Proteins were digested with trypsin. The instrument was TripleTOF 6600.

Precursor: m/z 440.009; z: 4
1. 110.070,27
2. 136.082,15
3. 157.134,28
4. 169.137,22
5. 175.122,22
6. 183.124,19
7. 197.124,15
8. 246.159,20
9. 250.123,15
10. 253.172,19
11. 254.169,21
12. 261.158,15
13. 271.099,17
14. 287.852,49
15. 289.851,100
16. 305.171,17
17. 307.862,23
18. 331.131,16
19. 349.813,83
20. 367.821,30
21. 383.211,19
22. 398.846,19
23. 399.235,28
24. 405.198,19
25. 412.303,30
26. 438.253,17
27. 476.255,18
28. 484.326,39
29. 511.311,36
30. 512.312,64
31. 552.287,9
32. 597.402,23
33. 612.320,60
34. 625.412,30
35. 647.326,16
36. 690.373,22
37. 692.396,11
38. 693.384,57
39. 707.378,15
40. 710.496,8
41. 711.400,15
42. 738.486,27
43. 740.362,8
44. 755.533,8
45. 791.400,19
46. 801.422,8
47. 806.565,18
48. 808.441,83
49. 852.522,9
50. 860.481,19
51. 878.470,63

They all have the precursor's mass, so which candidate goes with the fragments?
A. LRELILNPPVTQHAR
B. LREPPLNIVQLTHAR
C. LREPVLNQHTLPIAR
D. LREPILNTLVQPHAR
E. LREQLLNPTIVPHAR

A; LRELILNPPVTQHAR.

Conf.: firm
Fragment ions:
110.070 H immonium
175.122 y1
246.159 y2
383.211 y3
399.235 b3
484.326 a4
512.312 b4
612.320 y5
625.412 b5
693.384 y6-H2O
710.496 a6
711.400 y6
738.486 b6
791.400 y7-NH3
808.441 y7
852.522 b7